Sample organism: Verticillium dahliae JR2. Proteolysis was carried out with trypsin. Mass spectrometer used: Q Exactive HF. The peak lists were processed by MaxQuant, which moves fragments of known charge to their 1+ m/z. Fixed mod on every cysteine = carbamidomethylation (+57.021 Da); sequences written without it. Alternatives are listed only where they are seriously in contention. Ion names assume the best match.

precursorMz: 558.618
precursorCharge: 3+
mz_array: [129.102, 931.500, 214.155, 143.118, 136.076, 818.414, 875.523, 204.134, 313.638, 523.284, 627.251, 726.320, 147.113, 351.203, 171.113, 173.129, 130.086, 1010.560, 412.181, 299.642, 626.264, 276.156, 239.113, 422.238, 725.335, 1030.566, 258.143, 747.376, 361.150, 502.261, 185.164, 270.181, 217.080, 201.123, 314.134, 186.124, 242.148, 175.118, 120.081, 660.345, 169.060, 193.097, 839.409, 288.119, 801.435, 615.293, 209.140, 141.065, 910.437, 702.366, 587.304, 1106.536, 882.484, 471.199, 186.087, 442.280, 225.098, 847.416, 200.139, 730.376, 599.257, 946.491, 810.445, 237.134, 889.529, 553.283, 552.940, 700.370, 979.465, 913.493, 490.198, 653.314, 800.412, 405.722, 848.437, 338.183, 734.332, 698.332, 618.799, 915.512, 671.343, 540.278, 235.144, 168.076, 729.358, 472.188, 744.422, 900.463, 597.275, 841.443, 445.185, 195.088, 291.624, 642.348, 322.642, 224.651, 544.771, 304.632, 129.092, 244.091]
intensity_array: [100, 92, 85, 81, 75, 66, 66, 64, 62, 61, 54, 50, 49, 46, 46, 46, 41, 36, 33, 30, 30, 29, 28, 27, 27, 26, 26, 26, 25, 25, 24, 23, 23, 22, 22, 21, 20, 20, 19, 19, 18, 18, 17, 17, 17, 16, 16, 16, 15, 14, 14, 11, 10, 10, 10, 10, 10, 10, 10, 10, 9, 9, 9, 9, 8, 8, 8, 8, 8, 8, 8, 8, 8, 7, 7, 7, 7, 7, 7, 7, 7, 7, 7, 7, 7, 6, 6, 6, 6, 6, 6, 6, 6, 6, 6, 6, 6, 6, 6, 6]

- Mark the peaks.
  120.081 (immonium F), 129.102 (y1-H2O), 130.086 (y1-NH3), 136.076 (immonium Y), 147.113 (y1), 168.076 (b2-H2O), 169.060 (b2-NH3), 186.087 (b2), 186.124 (y2-H2O), 204.134 (y2), 209.140 (int. HV-CO), 225.098 (b3-H2O), 237.134 (int. HV), 239.113 (int. TH), 313.638 (b6-H2O²⁺), 322.642 (b6²⁺), 338.183 (int. THV), 351.203 (y3), 422.238 (y4), 490.198 (b5-NH3), 523.284 (y5), 552.940 (parent-NH3³⁺), 626.264 (b6-H2O), 627.251 (b6-NH3), 653.314 (b13-H2O²⁺), 660.345 (y6), 725.335 (b7-H2O), 726.320 (b7-NH3), 729.358 (y7-H2O), 747.376 (y7), 800.412 (y8-H2O), 818.414 (y8), 839.409 (b8-NH3), 910.437 (b9-NH3), 913.493 (y9-H2O), 931.500 (y9), 1030.566 (y10)

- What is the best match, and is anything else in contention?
  QGGYTHVIASHTAFGK
Assignment confidence: 0.99
Also possible: none

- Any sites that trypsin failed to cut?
  Zero.

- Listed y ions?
  y1, y2, y3, y4, y5, y6, y7, y8, y9 and y10.

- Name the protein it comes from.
  Probable electron transfer flavoprotein subunit alpha (VDGE_09044, A0A444S5G3), residues 115 to 130 (shared; other genes: 1).